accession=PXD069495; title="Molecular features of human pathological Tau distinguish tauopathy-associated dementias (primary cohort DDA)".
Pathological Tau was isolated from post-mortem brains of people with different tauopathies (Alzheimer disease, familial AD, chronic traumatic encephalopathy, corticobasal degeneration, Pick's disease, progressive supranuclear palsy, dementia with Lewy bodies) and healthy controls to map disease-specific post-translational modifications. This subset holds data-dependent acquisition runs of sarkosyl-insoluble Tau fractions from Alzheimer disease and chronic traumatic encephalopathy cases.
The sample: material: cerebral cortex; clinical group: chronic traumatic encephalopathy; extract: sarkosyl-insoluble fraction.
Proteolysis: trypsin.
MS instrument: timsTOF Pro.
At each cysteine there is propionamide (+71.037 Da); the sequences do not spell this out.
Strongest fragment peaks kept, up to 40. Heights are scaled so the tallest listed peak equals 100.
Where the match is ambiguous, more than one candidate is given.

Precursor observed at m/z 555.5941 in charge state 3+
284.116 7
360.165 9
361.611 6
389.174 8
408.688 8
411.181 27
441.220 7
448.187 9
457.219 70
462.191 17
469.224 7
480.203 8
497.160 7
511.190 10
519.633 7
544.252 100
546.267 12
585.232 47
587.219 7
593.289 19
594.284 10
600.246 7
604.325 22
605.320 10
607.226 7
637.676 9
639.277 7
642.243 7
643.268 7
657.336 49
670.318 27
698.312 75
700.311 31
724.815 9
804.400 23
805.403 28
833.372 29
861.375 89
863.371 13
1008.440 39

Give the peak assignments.
y3+ +FGH 360.165 | y4+ +P 457.219 | y5+ +S 544.252 | y6+ +I 657.336 | y7+ +F 804.400 | b3+ +VHC 411.181 | b4+ +C 585.232 | b5+ +L 698.312 | b6+ +Y 861.375 | b7+ +F 1008.440 | a5+ 670.318

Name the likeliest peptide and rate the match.
VHCCLYFISPFGH
Certainty: 99%

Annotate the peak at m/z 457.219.
It is y4+ at m/z 457.219: the last 4 residues (PFGH), charge 1+.

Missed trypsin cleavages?
Missed sites: 0.

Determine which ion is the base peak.
The peak at m/z 544.252 is assigned to y5+, which represents the last 5 residues (SPFGH), charge 1+.